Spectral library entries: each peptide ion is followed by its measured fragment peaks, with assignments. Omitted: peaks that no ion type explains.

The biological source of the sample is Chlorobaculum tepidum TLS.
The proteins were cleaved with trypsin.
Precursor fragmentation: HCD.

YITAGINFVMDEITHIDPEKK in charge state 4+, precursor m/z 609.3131
197.128 47 "int IT-H2O"; 215.139 56 "int IT"; 219.079 42 "int MD-CO"; 219.148 115 "int FV-CO"; 227.103 84 "int PE"
230.113 188 "int TAG"; 234.123 190 "int NF-CO"; 239.113 49 "int TH"; 242.150 40 "y4-H2O^2"; 245.076 103 "int DE"
247.074 160 "int MD"; 247.144 61 "int FV"; 249.160 797 "a2"; 257.197 82 "y2-H2O"; 262.118 75 "int NF"
275.208 373 "y2"; 277.155 240 "b2"; 285.155 69 "int GIN"; 343.198 86 "int ITAG"; 346.143 53 "int VMD"
352.198 40 "int ITH"; 355.198 154 "int PEK"; 358.160 51 "int DEI"; 360.193 54 "b3-H2O"; 361.188 91 "int NFV"
366.177 113 "int HID"; 376.117 182 "int MDE"; 378.203 76 "b3"; 404.251 44 "y3"; 431.229 44 "b4-H2O"
467.224 127 "int THID"; 488.251 128 "b5-H2O"; 501.303 999 "y4"; 506.262 175 "b5"; 540.809 64 "y9^2"
601.332 71 "b6-H2O"; 605.326 100 "y10^2"; 616.330 162 "y5"; 619.344 75 "b6"; 662.841 198 "y11^2"
715.374 71 "b7-H2O"; 716.368 66 "b7-NH3"; 719.357 43 "y12-H2O^2"; 719.853 53 "y12-NH3^2"; 728.361 555 "y12^2"
729.417 81 "y6"; 733.388 188 "b7"; 777.895 218 "y13^2"; 778.395 288 "y13^2+i"; 851.431 96 "y14^2"
851.929 120 "y14^2+i"; 863.438 86 "b8-NH3"; 866.474 185 "y7"; 880.454 190 "b8"; 908.446 71 "y15^2"
908.951 91 "y15^2+i"; 967.522 365 "y8"; 1080.609 61 "y9"; 1324.680 95 "y11"; 1455.710 91 "y12"
Estimated probability: 99%

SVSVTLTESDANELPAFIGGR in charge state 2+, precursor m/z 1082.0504
187.107 207 "b2"; 187.143 79 "int TL-CO"; 215.139 103 "int TL"; 232.140 43 "y2"; 243.136 39 "int EL"
256.129 316 "b3-H2O"; 270.144 201 "int SVT-H2O"; 274.140 120 "b3"; 288.155 100 "int SVT"; 289.161 284 "y3"
316.166 95 "int PAF"; 339.165 58 "int NEL-H2O"; 355.197 93 "b4-H2O"; 357.176 72 "int NEL"; 373.207 54 "b4"
402.247 209 "y4"; 456.247 59 "b5-H2O"; 549.316 141 "y5"; 700.380 51 "y7-NH3"; 717.404 999 "y7"
830.487 303 "y8"; 959.527 136 "y9"; 1073.569 178 "y10"; 1144.611 288 "y11"; 1259.636 113 "y12"
1346.667 346 "y13"; 1458.697 92 "y14-NH3"; 1475.708 274 "y14"; 1576.762 361 "y15"; 1689.842 121 "y16"
1690.841 141 "y16+i"; 1790.890 114 "y17"; 1791.901 183 "y17+i"
Estimated probability: 99%

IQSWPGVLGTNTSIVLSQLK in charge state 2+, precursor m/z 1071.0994
198.087 125 "int QS-H2O"; 201.123 82 "int SI"; 216.098 273 "int QS"; 225.123 345 "b2-NH3"; 242.150 999 "b2"
246.124 122 "int SW-CO"; 254.150 414 "int PGV"; 260.196 154 "y2"; 274.118 102 "int SW"; 311.171 763 "b3-H2O"
312.156 138 "b3-NH3"; 329.182 872 "b3"; 367.235 168 "int PGVL"; 475.287 240 "y4"; 497.249 100 "b4-H2O"
588.369 189 "y5"; 687.440 302 "y6"; 887.555 124 "y8"; 1203.698 223 "y11"; 1260.712 616 "y12"
1373.797 395 "y13"; 1374.800 404 "y13+i"; 1609.916 177 "y16-NH3"; 1626.942 518 "y16"; 1627.942 769 "y16+i"
Estimated probability: 99%

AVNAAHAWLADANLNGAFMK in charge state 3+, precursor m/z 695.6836
243.108 179 "int NGA"; 257.125 98 "int NAA"; 276.135 156 "int GAF"; 278.153 355 "y2"; 280.142 109 "int AAH"
285.156 261 "b3"; 300.156 160 "int LAD"; 301.113 168 "int DAN"; 351.178 122 "int AAHA"; 390.180 133 "int NGAF"
394.183 196 "int NAAH"; 407.171 363 "int GAFM"; 425.222 475 "y3"; 496.255 128 "y4"; 503.261 121 "b10^2"
553.281 429 "y5"; 564.288 245 "b6"; 635.326 798 "b7"; 650.296 182 "y6-NH3"; 667.324 999 "y6"
780.406 415 "y7"; 821.404 794 "b8"; 877.417 147 "y8-NH3"; 894.451 475 "y8"; 934.487 525 "b9"
949.450 121 "y18-NH3^2"; 965.485 194 "y9"; 1005.525 234 "b10"; 1063.490 159 "y10-NH3"; 1080.510 297 "y10"
1120.558 275 "b11"; 1134.528 152 "y11-NH3"; 1135.526 169 "y11-NH3+i"; 1191.583 172 "b12"; 1305.630 173 "b13"
Estimated probability: 99%

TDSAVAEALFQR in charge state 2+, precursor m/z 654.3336
189.087 97 "a2"; 217.082 214 "b2"; 240.135 48 "int SAV-H2O"; 242.150 69 "int AVA"; 258.145 133 "int SAV"
272.124 48 "int AEA"; 286.103 258 "b3-H2O"; 304.114 147 "b3"; 357.141 283 "b4-H2O"; 375.151 94 "b4"
450.246 111 "y3"; 563.329 99 "y4"; 634.367 298 "y5"; 745.398 66 "y6-H2O"; 763.409 321 "y6"
834.447 999 "y7"; 933.514 500 "y8"; 1004.548 152 "y9"; 1091.582 221 "y10"
Estimated probability: 99%